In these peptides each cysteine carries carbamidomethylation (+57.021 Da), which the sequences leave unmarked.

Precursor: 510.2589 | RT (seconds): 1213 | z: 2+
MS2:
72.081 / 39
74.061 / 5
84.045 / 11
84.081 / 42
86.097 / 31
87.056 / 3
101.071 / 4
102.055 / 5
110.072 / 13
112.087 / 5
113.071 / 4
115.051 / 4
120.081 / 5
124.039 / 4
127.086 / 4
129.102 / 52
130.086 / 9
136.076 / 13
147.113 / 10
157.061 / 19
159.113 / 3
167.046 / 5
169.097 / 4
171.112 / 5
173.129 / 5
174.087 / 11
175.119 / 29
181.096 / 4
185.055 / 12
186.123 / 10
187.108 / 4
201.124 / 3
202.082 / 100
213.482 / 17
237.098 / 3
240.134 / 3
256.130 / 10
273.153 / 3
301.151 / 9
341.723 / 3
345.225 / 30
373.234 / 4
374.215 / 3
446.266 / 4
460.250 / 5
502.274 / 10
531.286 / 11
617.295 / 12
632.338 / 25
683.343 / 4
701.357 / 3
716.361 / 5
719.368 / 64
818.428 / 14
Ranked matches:
1) SNVSTADAVR [99%]
Precursor mass error: -1.1 ppm; Share of listed intensity explained: 53%; Bonds covered: 7 of 9; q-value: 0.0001; Protein: Probable D-lactate dehydrogenase, mitochondrial (DPMN_171111, A0A9D4IDV7); Location: 28-37; Protein's organism: Dreissena polymorpha; Order taken from the database: S1-N2, A8-V9
Peak annotations:
y1+	175.119
y3+	345.225
y4+	460.250
y5+	531.286
y6+	632.338
y7+	719.368
y8+	818.428
b2+	202.082
b3+	301.151
y7-H2O+	701.357
b2-NH3+	185.055
a2+	174.087
a3+	273.153
int(VS-CO)	159.113
int(VS-H2O)	169.097
int(AV)	171.112
int(VS)	187.108
imm V	72.081
imm T	74.061
imm N	87.056
imm R-NH3	112.087

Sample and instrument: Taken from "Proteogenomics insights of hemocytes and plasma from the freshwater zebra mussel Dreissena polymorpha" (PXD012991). The sample was prepared from Dreissena polymorpha. Protease: trypsin. The instrument was Q Exactive.